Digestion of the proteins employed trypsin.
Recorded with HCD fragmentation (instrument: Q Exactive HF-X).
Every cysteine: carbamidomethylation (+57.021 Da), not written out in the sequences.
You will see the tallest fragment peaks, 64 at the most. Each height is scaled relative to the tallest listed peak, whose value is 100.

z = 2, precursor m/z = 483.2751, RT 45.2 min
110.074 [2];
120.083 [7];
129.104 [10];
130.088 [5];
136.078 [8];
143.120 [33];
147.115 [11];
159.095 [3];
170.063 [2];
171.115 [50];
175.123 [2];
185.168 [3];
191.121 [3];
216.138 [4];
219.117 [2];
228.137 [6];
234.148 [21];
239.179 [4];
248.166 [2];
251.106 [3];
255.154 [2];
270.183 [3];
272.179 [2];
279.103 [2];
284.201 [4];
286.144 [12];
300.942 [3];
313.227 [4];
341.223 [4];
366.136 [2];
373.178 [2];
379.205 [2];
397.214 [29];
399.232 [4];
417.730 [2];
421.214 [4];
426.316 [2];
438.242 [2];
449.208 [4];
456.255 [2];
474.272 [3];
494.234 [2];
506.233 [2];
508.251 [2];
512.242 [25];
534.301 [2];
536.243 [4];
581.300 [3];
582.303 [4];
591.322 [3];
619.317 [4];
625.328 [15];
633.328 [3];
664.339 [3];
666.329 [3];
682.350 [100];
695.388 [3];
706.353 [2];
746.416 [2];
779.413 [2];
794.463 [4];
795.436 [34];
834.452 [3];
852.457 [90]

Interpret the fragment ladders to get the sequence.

A precursor at m/z 483.2751 with charge 2+ means a neutral mass of 964.536 Da.

y series, read from the C-terminus, beginning at water plus a proton (19.018):
y1 147.115: +128.097 = K
y2 234.148: +87.033 = S
y3 397.214: +163.066 = Y
y4 512.242: +115.028 = D
y5 625.328: +113.086 = L/I
y6 682.350: +57.022 = G
y7 795.436: +113.086 = L/I
y8 852.457: +57.021 = G
Remaining mass between the last y ion and MH+: 113.09 = L/I

b series from the N-terminal end, starting value H+ (1.007):
b2 171.115: +170.108 = possibly A + V, or G + L/I (order not shown)
b3 284.201: +113.086 = L/I
b4 341.223: +57.022 = G

The match is the peptide LGLGLDYSK. Its calculated mass is 964.523 Da. The ladders do not distinguish L from I.

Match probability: 99%
Labelled peaks:
129.104 y1-H2O
130.088 y1-NH3
136.078 imm. Y
143.120 a2
147.115 y1
171.115 b2
216.138 y2-H2O
228.137 GLG internal
234.148 y2
251.106 YS internal
279.103 DY internal
284.201 b3
286.144 GLD internal
313.227 a4
341.223 b4
366.136 DYS internal
379.205 y3-H2O
397.214 y3
399.232 LGLD internal
417.730 y8-H2O 2+
449.208 GLDY internal
474.272 p-H2O 2+
494.234 y4-H2O
512.242 y4
625.328 y5
664.339 y6-H2O
682.350 y6
795.436 y7
834.452 y8-H2O
852.457 y8